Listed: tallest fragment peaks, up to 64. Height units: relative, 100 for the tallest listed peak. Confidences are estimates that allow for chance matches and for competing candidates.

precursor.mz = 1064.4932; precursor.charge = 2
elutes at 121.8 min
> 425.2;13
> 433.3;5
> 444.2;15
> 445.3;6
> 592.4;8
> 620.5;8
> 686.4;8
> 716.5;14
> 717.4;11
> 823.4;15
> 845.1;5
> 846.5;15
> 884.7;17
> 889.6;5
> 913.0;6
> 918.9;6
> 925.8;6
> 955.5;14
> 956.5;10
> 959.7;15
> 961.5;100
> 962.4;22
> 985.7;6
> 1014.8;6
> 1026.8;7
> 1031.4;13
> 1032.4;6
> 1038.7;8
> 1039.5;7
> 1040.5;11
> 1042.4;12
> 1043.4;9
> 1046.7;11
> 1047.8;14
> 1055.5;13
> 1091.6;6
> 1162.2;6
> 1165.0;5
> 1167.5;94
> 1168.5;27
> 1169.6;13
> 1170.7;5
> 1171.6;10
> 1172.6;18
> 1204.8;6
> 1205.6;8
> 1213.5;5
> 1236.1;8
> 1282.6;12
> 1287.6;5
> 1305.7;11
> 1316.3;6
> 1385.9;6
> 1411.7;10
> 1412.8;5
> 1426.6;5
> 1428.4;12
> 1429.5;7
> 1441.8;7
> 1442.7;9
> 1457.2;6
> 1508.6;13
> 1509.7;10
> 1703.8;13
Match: [TMT6plex]-LNYPEN[Deamidated]GWTPGEDSYR
Estimated confidence: 0.90
Alternatives: n/a
PTMs: a TMT 6/10/11-plex tag on the N-terminus and deamidation on N6; Monoisotopic mass: 2126.9748 Da; Share of listed intensity explained: 53%; Bonds covered: 7 of 15; Protein: Neuropilin-1 (NRP1, O14786); Protein's organism: Homo sapiens
Assigned peaks:
ion	m/z
y3	425.2
a3	592.4
b3	620.5
y7	823.4
b5	846.5
b6	961.5
b6 isotope	962.4
precursor-H2O++	1055.5
y10	1167.5
y10 isotope	1168.5
b8	1204.8
y11	1282.6
b9-H2O	1287.6
b9	1305.7
y12	1411.7
y12 isotope	1412.8
b11-H2O	1441.8
b11-NH3	1442.7
y13	1508.6
y13 isotope	1509.7
b13	1703.8

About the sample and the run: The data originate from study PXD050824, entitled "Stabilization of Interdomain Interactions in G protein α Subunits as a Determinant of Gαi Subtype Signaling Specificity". Organism: Homo sapiens. The proteins underwent trypsin digestion. These are CID spectra acquired on Orbitrap Fusion. Fragment tolerance: 0.5 m/z.